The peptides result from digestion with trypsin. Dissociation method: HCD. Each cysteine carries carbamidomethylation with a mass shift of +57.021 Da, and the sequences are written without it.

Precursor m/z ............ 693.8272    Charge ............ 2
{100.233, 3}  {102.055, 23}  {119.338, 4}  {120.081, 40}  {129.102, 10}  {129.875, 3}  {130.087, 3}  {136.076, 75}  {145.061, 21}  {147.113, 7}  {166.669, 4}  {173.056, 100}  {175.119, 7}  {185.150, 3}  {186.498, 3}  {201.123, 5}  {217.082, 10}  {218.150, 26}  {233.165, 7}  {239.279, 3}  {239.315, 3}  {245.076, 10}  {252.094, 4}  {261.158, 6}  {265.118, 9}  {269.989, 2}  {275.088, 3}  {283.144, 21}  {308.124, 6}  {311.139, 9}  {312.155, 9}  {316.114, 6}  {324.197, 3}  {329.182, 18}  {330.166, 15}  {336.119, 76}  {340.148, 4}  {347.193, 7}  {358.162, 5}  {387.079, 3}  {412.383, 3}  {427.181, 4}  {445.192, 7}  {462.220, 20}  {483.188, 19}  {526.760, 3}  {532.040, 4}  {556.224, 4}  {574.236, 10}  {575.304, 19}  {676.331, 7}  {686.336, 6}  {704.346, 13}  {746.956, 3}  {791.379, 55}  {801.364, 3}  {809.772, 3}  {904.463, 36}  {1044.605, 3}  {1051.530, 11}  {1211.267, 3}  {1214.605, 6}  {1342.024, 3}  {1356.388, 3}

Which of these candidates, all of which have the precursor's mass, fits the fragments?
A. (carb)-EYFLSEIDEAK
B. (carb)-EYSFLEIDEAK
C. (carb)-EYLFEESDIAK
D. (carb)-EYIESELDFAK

A. b and y ions that find a matching peak: 13 for A, 10 for B, 7 for C and 6 for D.

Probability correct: 99%
Interpreted peaks:
mz,ion
147.113,y1
218.150,y2
347.193,y3
462.220,y4
575.304,y5
704.346,y6
791.379,y7
904.463,y8
1051.530,y9
1214.605,y10
173.056,b1
336.119,b2
483.188,b3
129.102,y1-H2O
130.087,y1-NH3
201.123,y2-NH3
329.182,y3-H2O
330.166,y3-NH3
445.192,y4-NH3
686.336,y6-H2O
145.061,a1
308.124,a2
217.082,int. SE
233.165,int. FL-CO
245.076,int. DE
261.158,int. FL
283.144,int. YF-CO
311.139,int. YF
316.114,int. DEA
340.148,int. EID-H2O
358.162,int. EID
102.055,imm(E)
120.081,imm(F)
136.076,imm(Y)